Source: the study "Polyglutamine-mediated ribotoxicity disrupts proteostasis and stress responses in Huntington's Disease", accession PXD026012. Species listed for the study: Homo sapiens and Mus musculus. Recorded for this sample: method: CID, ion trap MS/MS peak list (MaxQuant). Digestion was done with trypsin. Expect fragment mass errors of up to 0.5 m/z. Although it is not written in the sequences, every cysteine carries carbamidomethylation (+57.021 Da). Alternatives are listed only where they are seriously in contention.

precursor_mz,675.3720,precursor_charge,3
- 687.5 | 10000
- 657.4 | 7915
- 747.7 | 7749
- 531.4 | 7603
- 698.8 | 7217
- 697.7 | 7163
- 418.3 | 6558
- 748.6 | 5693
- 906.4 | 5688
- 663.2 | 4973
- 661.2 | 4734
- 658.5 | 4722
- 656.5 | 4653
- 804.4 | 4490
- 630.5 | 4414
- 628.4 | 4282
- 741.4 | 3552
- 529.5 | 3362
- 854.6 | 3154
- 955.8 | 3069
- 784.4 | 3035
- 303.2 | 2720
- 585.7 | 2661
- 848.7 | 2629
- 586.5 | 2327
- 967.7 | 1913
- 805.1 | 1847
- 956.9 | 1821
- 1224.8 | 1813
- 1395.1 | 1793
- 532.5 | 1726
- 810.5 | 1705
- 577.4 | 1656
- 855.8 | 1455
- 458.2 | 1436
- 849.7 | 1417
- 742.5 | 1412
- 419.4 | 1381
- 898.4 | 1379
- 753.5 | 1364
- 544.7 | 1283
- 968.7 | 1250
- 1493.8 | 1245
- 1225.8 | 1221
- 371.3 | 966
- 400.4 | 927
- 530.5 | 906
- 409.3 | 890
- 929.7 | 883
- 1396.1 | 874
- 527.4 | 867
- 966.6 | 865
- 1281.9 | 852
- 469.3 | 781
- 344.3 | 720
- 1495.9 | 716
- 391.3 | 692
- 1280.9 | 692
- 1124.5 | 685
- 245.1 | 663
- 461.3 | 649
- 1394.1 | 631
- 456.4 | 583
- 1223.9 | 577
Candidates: {"[Carbamyl]-AVDEAVILLQEIGVLDQR": "85%"}
Modified residues: carbamylation on the N-terminus
Intensity explained: 59%
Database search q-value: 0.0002
Precursor neutral mass: 2023.094 Da
Peak assignments: 303.2 (y2), 344.3 (y6 2+), 371.3 (b7 2+), 418.3 (y3), 419.4 (y3 M+1), 456.4 (y8-H2O 2+), 458.2 (b4), 529.5 (y9 2+), 531.4 (y4), 532.5 (y4 M+1), 585.7 (y10 2+), 628.4 (b6), 630.5 (y5), 687.5 (y6), 698.8 (y12 2+), 741.4 (b7), 742.5 (b7 M+1), 747.7 (b14 2+), 784.4 (y14 2+), 804.4 (b15 2+), 848.7 (y15 2+), 854.6 (b8), 906.4 (y16 2+), 929.7 (y8), 955.8 (y17 2+), 967.7 (b9), 968.7 (b9 M+1), 1224.8 (b11), 1225.8 (b11 M+1), 1493.8 (b14), 1495.9 (y13)